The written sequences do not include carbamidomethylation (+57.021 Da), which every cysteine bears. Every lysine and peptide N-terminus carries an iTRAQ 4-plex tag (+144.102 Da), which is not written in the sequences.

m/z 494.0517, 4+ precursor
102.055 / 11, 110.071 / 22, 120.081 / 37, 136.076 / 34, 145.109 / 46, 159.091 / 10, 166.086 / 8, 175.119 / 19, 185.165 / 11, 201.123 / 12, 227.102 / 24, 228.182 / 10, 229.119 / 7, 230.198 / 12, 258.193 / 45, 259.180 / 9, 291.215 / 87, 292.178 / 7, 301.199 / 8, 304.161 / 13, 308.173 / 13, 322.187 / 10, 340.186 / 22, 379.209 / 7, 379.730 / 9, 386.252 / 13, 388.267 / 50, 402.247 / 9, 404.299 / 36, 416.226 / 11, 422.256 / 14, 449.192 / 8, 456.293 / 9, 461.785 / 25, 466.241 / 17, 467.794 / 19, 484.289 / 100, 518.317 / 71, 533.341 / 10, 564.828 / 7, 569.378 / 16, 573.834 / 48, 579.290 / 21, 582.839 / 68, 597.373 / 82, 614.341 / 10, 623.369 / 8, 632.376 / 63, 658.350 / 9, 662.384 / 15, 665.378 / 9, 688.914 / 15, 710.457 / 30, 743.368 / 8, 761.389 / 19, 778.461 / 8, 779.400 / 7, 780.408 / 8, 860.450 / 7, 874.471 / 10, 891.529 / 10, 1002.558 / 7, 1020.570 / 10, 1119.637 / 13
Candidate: LPEILVETKEEIK
How sure: 99%
Other possibilities: -
Calculated mass: 1972.1822 Da; Precursor mass error: -2.3 ppm; Intensity explained: 62%; Source protein: Probable D-lactate dehydrogenase, mitochondrial (Ldhd, Q7TNG8); Location: 375-387; Organism: Mus musculus; Observed mass: 1972.178 Da; Order not shown by the fragments: P2-E3
Annotation:
102.055 / 11 imm E, 110.071 / 22 ?, 120.081 / 37 ?, 136.076 / 34 ?, 145.109 / 46 cleaved tag, 159.091 / 10 ?, 166.086 / 8 ?, 175.119 / 19 ?, 185.165 / 11 ?, 201.123 / 12 internal VE-CO, 227.102 / 24 internal PE, 228.182 / 10 ?, 229.119 / 7 internal VE, 230.198 / 12 a1, 258.193 / 45 b1, 259.180 / 9 ?, 291.215 / 87 y1, 292.178 / 7 ?, 301.199 / 8 ?, 304.161 / 13 ?, 308.173 / 13 ?, 322.187 / 10 ?, 340.186 / 22 internal PEI, 379.209 / 7 ?, 379.730 / 9 ?, 386.252 / 13 ?, 388.267 / 50 ?, 402.247 / 9 internal KE, 404.299 / 36 y2, 416.226 / 11 ?, 422.256 / 14 ?, 449.192 / 8 ?, 456.293 / 9 a3, 461.785 / 25 ?, 466.241 / 17 ?, 467.794 / 19 y5²⁺, 484.289 / 100 b3, 518.317 / 71 y6²⁺, 533.341 / 10 y3, 564.828 / 7 ?, 569.378 / 16 a4, 573.834 / 48 y7-H2O²⁺, 579.290 / 21 ?, 582.839 / 68 y7²⁺, 597.373 / 82 b4, 614.341 / 10 ?, 623.369 / 8 y8-H2O²⁺, 632.376 / 63 y8²⁺, 658.350 / 9 ?, 662.384 / 15 y4, 665.378 / 9 ?, 688.914 / 15 y9²⁺, 710.457 / 30 b5, 743.368 / 8 ?, 761.389 / 19 ?, 778.461 / 8 ?, 779.400 / 7 ?, 780.408 / 8 ?, 860.450 / 7 ?, 874.471 / 10 ?, 891.529 / 10 ?, 1002.558 / 7 ?, 1020.570 / 10 ?, 1119.637 / 13 ?

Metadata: Source species: Mus musculus. Sample conditions: material: sperm; itraq mix: Cmtm4 knockout and wild type. The digestion used trypsin. Instrument = Q Exactive.